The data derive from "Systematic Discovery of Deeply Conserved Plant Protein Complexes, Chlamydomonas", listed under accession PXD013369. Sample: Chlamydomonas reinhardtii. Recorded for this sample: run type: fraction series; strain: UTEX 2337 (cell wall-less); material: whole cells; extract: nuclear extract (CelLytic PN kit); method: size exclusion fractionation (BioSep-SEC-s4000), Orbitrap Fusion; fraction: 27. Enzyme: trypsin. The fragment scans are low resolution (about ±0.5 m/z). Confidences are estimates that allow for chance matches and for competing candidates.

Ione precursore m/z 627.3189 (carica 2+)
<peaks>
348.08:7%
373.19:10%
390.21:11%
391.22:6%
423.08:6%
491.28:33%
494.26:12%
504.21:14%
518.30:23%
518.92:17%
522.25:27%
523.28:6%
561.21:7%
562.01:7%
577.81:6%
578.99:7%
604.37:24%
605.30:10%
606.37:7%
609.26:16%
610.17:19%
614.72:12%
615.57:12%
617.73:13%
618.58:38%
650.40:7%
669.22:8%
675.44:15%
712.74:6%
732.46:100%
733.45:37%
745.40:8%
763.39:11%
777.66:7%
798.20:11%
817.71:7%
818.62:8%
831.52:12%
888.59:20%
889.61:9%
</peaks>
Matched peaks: y3 = 390.21 | y4 = 491.28 | y5 = 604.37 | y6 = 675.44 | y7 = 732.46 | y8 = 831.52 | y9 = 888.59 | y10^2 = 518.30 | b4 = 423.08 | b5 = 522.25 | b7 = 650.40 | b8 = 763.39 | y3-NH3 = 373.19 | b3-H2O = 348.08 | b5-H2O = 504.21 | b6-H2O = 561.21 | b8-H2O = 745.40 | a5 = 494.26 | precursor-H2O^2 = 618.58 | b5 M+1 = 523.28 | y5 M+1 = 605.30 | y7 M+1 = 733.45 | y9 M+1 = 889.61
Sequence: MSFGVGALTTNR
Probability: 99%
Modifications: none
Calculated mass: 1252.6234 Da
Precursor mass error: -0.1 ppm
Intensity explained: 73%
Protein match: Upf1 domain-containing protein (CHLRE_02g092500v5, A0A2K3E1C7)
Position in protein: 923-934
Taxon: Chlamydomonas reinhardtii
Residues the ladder does not order: M1-S2, T10-R12